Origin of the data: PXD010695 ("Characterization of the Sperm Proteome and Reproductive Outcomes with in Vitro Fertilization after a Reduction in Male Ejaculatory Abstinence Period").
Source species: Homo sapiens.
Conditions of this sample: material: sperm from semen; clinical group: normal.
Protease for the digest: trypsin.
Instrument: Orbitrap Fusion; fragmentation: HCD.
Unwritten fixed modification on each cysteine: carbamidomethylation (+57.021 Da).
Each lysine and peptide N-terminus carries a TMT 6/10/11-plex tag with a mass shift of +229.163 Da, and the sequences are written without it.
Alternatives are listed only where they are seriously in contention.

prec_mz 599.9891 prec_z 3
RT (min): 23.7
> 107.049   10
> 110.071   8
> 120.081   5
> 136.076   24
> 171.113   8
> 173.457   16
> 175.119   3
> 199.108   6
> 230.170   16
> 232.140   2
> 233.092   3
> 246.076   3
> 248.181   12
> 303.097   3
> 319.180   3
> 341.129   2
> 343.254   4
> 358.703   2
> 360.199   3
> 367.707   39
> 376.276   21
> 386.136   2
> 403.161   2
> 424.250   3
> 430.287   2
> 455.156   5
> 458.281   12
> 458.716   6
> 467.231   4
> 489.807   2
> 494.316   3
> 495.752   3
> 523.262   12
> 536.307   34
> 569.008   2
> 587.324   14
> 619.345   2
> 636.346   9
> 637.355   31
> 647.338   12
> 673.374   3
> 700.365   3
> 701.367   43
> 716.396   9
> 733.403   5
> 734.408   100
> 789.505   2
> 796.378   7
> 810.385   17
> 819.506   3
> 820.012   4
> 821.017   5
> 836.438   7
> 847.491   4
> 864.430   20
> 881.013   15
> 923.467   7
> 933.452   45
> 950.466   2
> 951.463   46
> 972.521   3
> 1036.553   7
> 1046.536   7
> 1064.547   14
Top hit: IDENYSLPTCK
Confidence: 99%
Modified residues: only the fixed ones | Chemical formula: C73[13C]8H130N16[15N]2O25S | Mass error: +3.9 ppm | Share of listed intensity explained: 73% | Backbone bonds with an ion: 10 of 10 | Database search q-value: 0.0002 | From protein: SEC23-interacting protein (SEC23IP, Q9Y6Y8) | Protein positions: 805-815 | Neutral mass: 1796.945 Da | Order not shown by the fragments: none
Ion assignments: 376.276 y1 | 536.307 y2 | 637.355 y3 | 319.180 y3^2+ | 734.408 y4 | 367.707 y4^2+ | 847.491 y5 | 424.250 y5^2+ | 343.254 b1 | 458.281 b2 | 587.324 b3 | 701.367 b4 | 864.430 b5 | 951.463 b6 | 1064.547 b7 | 619.345 y3-18 | 716.396 y4-18 | 358.703 y4-18^2+ | 933.452 b6-18 | 1046.536 b7-18 | 430.287 a2 | 673.374 a4 | 836.438 a5 | 923.467 a6 | 1036.553 a7 | 171.113 int(PT-28) | 199.108 int(PT) | 136.076 Imm-Y | 230.170 cleaved tag